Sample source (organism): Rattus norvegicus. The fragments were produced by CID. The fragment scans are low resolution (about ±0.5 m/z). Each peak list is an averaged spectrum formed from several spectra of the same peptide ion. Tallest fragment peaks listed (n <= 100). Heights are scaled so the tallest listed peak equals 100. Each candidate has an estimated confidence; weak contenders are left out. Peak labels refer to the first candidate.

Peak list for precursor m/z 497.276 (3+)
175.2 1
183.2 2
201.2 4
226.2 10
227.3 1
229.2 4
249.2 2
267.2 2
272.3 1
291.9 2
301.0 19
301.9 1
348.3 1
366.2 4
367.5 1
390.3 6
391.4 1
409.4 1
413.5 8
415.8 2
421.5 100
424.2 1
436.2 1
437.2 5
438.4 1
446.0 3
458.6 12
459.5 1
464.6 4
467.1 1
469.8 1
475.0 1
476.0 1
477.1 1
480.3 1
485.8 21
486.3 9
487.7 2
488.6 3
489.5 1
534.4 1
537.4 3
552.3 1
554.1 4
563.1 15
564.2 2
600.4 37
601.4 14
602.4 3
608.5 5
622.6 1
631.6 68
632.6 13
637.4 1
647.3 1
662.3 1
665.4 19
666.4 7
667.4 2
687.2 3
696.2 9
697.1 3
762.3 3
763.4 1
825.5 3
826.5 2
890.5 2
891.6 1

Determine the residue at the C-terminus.
Residue: arginine (R).

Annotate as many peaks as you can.
a2 201.2
b2 229.2
y5++ 301.0
b3 366.2
y3 390.3
y3 isotope 391.4
y7++ 413.5
y11+++ 421.5
b8++ 446.0
y12-H2O+++ or y12-NH3+++ 458.6
y4-NH3 486.3
y10++ 563.1
y5 600.4
y5 isotope 601.4
y11++ 631.6
b6 665.4
b6 isotope 666.4
y12++ 696.2
b7 762.3
b7 isotope 763.4
y7 825.5
y7 isotope 826.5
b8 890.5
b8 isotope 891.6

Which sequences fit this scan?
VEHEGLPKPLSQR, very high